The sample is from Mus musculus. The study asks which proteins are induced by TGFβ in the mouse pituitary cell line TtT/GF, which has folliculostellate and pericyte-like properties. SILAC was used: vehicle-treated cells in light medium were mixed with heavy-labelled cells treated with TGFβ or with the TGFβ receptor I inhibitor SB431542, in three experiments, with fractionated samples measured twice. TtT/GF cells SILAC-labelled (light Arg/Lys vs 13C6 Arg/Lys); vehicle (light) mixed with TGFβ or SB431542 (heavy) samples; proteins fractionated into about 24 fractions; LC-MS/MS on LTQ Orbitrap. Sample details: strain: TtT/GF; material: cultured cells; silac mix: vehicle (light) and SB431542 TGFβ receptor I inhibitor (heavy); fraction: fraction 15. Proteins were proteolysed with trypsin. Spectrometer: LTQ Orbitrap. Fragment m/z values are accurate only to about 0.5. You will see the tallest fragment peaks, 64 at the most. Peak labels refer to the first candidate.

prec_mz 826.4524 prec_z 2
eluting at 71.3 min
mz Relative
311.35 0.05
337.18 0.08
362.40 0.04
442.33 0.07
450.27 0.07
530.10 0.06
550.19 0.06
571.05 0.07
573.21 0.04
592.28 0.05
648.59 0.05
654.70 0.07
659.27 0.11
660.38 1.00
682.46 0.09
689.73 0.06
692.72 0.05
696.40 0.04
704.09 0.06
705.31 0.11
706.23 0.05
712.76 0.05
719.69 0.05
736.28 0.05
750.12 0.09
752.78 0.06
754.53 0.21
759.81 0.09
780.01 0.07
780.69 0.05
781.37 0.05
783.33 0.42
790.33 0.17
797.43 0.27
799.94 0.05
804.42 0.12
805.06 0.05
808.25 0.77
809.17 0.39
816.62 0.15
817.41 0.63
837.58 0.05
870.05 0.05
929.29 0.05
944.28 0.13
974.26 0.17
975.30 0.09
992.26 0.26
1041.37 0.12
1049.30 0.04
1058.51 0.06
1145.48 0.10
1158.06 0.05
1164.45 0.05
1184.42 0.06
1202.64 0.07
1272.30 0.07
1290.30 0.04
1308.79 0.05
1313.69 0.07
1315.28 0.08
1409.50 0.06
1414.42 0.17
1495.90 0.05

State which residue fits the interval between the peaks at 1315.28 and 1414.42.
The observed gap, 99.14, agrees with the residue mass of valine (V), 99.07.

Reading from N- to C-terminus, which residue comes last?
It is arginine (R).

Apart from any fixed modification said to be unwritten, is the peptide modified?
Yes, it bears a heavy SILAC label on R14.

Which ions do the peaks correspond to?
y3 (337.18), y4 (450.27), y10(2+) (573.21), y11(2+) (654.70), y6 (660.38), y12(2+) (705.31), y7 (797.43), precursor-H2O(2+) (817.41), y8 (944.28), b8-H2O (974.26), b8 (992.26), y9-NH3 (1041.37), y9 (1058.51), y10 (1145.48), b10-H2O (1184.42), b11 (1315.28), y12 (1409.50), b12 (1414.42)

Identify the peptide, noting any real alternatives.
{"ELTYSNFHPLLVGR[+6.0201]": "99%"}

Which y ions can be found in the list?
y3, y4, y6, y7, y8, y9, y10, y11 and y12.